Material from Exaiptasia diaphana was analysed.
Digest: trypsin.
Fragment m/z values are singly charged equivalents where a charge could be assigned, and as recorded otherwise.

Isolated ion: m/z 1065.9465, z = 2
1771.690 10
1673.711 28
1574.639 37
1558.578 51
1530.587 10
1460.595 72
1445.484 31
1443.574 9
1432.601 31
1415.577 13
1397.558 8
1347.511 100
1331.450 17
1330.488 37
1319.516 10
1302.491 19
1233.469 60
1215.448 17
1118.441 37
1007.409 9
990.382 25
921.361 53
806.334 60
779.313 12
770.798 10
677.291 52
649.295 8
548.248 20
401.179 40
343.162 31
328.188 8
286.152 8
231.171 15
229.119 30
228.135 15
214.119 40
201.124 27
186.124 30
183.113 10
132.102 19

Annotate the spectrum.
132.102 (y1 +I), 231.171 (y2 +V), 286.152 (b2 +RE), 401.179 (b3 +D), 548.248 (b4 +F), 677.291 (b5 +E), 806.334 (b6 +E), 921.361 (b7 +D), 1331.450 (b10 +S[+79.9663]QD), 1445.484 (b11 +N), 1558.578 (b12 +I), 1771.690 (b14 +NV), 990.382 (b8-H3PO4), 1118.441 (b9-H3PO4), 1233.469 (b10-H3PO4), 1347.511 (b11-H3PO4), 1460.595 (b12-H3PO4), 1574.639 (b13-H3PO4), 1673.711 (b14-H3PO4), 649.295 (a5), 1530.587 (a12), 186.124 (internal NV-CO), 201.124 (internal VE-CO), 214.119 (internal NV), 228.135 (internal NI), 229.119 (internal VE), 328.188 (internal VEV), 343.162 (internal DNI)

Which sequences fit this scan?
1) REDFEEDS[+79.9663]QDNINVEVI (99%)